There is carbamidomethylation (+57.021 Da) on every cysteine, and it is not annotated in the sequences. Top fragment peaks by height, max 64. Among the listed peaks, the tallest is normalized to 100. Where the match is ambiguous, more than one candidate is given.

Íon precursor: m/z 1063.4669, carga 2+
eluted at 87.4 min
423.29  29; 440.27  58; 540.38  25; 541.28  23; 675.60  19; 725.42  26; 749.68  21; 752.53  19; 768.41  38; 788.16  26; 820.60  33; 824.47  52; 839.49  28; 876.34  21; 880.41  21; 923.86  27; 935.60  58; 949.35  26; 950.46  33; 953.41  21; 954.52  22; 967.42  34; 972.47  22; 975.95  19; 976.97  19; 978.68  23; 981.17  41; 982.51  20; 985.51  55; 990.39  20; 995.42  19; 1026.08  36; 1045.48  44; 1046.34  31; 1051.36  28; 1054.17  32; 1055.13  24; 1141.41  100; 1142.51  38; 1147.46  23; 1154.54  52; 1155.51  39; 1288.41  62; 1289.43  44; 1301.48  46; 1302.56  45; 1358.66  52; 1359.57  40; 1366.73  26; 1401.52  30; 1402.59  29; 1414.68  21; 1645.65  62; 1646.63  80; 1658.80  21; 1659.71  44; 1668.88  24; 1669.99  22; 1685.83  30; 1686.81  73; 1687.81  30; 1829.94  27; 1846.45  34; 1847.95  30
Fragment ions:
| m/z | ion |
|---|---|
| 440.27 | y3 |
| 768.41 | y6 |
| 981.17 | y8 |
| 1141.41 | y9 |
| 1288.41 | y10 |
| 1401.52 | y11 |
| 1645.65 | y13 |
| 725.42 | b6 |
| 985.51 | b8 |
| 1358.66 | b11 |
| 1686.81 | b14 |
| 967.42 | b8-H2O |
| 1668.88 | b14-H2O |
| 1658.80 | a14 |
| 1054.17 | precursor-H2O(2+) |
| 1142.51 | y9+i |
| 1289.43 | y10+i |
| 1359.57 | b11+i |
| 1402.59 | y11+i |
| 1669.99 | b14-H2O+i |
| 1687.81 | b14+i |
Peptide: FTTMPFLFCNVDNVCNF
Estimated confidence: confident
Lower-ranked matches: none
Modified residues: only the fixed ones; Molecular formula: C96H136N22O27S3; Theoretical neutral mass: 2124.9107 Da; Source protein: Collagen type IV alpha 3 chain (Col4a3, A0ABK0LX72); Taxon: Rattus norvegicus; Observed mass: 2124.919 Da; Cleavage: one end was not made by the enzyme

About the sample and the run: organism=Rattus norvegicus. Experimental condition: strain: Sprague-Dawley; extract: decellularized extracellular matrix; sex: female. Proteins were subjected to digestion with trypsin. Setup: LTQ Orbitrap Velos, CID. Expect fragment mass errors of up to 0.5 m/z.